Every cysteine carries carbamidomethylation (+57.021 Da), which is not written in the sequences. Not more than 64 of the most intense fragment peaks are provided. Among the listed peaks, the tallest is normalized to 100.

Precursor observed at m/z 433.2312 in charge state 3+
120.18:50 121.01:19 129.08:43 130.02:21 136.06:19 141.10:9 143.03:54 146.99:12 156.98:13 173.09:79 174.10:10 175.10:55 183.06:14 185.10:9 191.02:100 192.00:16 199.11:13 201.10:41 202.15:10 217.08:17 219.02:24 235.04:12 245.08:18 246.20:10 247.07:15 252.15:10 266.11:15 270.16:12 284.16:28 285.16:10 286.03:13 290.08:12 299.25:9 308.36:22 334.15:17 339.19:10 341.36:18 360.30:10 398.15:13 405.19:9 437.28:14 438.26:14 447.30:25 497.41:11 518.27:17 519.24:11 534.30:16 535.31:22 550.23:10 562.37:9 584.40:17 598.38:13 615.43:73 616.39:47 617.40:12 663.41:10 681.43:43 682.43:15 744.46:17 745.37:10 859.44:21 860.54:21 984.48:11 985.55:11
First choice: ISLSSEPSGGVHK
Match probability: 99%
PTMs: none | Theoretical neutral mass: 1296.6674 Da | Error: +3.4 ppm | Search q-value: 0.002 | Precursor neutral mass: 1296.672 Da | Order not shown by the fragments: I1-S2, S4-E6, G9-V11
Peak assignments: y1-H2O+ (129.08); y2++ (143.03); y1+ (146.99); a2+ (173.09); b2+ (201.10); y2+ (284.16); y7++ (341.36); y5+ (497.41); y6+ (584.40); y7+ (681.43); y7+ isotope (682.43); y10+ (984.48)

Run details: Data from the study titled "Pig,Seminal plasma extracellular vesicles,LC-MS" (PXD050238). The sample material stems from Sus scrofa domesticus. The sample: strain: Yorkshire; material: seminal plasma extracellular vesicles; extract: ultracentrifugation-isolated vesicles, urea lysis, FASP trypsin digest. Proteins were cut into peptides with trypsin. Setup: Orbitrap Fusion, HCD. Fragment tolerance: 0.5 m/z.